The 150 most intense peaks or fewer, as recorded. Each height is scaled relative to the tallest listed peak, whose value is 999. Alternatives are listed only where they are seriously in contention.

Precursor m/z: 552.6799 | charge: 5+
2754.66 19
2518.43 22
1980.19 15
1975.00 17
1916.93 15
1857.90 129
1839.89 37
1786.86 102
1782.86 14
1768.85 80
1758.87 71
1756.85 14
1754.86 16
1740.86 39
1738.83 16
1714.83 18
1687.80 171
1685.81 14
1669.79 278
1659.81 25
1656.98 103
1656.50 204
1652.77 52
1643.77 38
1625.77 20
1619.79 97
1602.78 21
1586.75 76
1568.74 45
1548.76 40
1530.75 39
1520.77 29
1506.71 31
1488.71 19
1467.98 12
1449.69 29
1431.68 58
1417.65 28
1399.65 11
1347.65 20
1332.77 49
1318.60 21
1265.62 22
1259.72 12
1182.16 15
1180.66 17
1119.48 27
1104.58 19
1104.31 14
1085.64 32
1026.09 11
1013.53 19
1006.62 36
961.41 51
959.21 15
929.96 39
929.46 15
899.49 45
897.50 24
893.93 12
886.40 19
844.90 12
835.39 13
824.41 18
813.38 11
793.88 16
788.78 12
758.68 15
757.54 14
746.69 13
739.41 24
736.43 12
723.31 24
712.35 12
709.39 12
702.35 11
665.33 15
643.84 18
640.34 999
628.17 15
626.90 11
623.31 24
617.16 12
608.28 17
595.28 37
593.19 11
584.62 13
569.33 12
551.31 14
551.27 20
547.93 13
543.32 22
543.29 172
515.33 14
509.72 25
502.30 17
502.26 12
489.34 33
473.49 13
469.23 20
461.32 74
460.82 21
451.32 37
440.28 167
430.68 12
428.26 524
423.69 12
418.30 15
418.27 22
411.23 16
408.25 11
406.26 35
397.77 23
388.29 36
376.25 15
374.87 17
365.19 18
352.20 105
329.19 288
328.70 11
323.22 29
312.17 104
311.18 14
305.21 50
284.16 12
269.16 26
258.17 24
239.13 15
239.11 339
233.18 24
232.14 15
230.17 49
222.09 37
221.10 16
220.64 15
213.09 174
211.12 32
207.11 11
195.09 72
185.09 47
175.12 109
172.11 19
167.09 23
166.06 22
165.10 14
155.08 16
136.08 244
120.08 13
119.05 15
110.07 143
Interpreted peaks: 640.34 y6, 428.26 y4, 329.19 y3, 1669.79 b12-H2O, 136.08 imm. Y, 213.09 int. PD, 543.29 y5, 1687.80 b12, 110.07 imm. H, 1857.90 b14, 175.12 y1, 312.17 y3-NH3, 1786.86 b13, 1768.85 b13-H2O, 1586.75 b11, 1758.87 a13, 305.21 whole tag, 185.09 int. PD-CO, 899.49 b5, 1568.74 b11-H2O, 1839.89 b14-H2O, 406.26 b1, 1659.81 a12, 739.41 y7, 623.31 y6-NH3, 543.32 b2, 1265.62 b8, 1013.53 b6, 411.23 y4-NH3, 155.08 int. PG, 793.88 b11^2+, 232.14 y2, 929.46 b14^2+, 165.10 y3^2+, 515.33 a2, 311.18 y3-H2O, 835.39 b12-H2O^2+, 893.93 b13^2+, 712.35 b10^2+, 328.70 b3^2+
Shortlist:
- (tmtpro)-THIQDNHDGTYTVAYVPDVPGR, 99%
Modified residues: a TMTpro tag on the N-terminus | Molecular formula: C115[13C]7H184N32[15N]2O39 | Precursor error: -0.2 ppm | Explained intensity: 56% | Bond coverage: 18 of 21 | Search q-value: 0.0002 | Protein match: Filamin-A (Flna, Q8BTM8) | Species: Mus musculus | Neutral mass: 2758.363 Da | Residues the ladder does not order: Q4-D5, H7-D8, G9-T10

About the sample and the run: This one is from Mus musculus. Conditions of this sample: strain: C57BL/6J; genotype: wild type; mixed in run: ages 6, 15, 24 and 30 months. Digestion was done with trypsin. MS used: Orbitrap Fusion Lumos.